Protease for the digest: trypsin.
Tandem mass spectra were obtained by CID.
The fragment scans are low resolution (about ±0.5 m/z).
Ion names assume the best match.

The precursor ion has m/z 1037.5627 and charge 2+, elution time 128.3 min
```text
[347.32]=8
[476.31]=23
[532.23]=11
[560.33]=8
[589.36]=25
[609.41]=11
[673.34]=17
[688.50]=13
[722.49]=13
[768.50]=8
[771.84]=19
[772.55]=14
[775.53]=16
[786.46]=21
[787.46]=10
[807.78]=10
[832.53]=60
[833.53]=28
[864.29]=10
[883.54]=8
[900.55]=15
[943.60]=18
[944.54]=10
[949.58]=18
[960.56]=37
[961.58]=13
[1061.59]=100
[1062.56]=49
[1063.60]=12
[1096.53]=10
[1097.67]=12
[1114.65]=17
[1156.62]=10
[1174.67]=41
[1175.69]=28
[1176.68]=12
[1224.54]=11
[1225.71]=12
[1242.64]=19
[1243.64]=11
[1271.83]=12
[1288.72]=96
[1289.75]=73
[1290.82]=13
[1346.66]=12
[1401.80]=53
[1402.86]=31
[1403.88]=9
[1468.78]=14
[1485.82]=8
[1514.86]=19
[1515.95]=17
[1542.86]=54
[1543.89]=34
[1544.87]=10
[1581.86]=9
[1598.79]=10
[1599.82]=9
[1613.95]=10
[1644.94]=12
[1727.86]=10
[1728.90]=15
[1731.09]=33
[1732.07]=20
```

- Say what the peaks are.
  y_10 (1061.59), y_12 (1288.72), y_12 isotope (1289.75), y_8 (832.53), y_13 (1401.80), y_10 isotope (1062.56), y_11 (1174.67), y_9 (960.56), y_16 (1731.09), y_13 isotope (1402.86), y_11 isotope (1175.69), y_8 isotope (833.53), y_5 (589.36), y_4 (476.31), b_7 (786.46), y_16 isotope (1732.07), y_14 (1514.86), b_11 (1242.64), b_6 (673.34), b_10 (1114.65), y_14 isotope (1515.95), y_7 (775.53), b_8 (900.55), b_14-NH3 (1468.78), y_9 isotope (961.58), y_6 (688.50), b_11-NH3 (1225.71), b_11 isotope (1243.64), a_5 (532.23), b_7 isotope (787.46), b_15 (1598.79), b_10-H2O (1096.53), b_16 (1727.86), y_11-H2O (1156.62), b_15 isotope (1599.82), b_15-NH3 (1581.86), b_5 (560.33), b_7-H2O (768.50), b_14 (1485.82), b_8-NH3 (883.54), y_3 (347.32)

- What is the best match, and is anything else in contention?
    M(ox)PVSELLNLTQGSVIELSK (very high, 99%)

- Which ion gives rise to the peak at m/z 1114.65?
  Identity of m/z 1114.65: b_10 - the first 10 residues (MPVSELLNLT), charge 1+.

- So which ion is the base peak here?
  For m/z 1061.59, the assignment is y_10: the last 10 residues (TQGSVIELSK), charge 1+.

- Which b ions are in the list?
  b5, b6, b7, b8, b10, b11, b14, b15 and b16.

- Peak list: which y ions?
  y3, y4, y5, y6, y7, y8, y9, y10, y11, y12, y13, y14 and y16.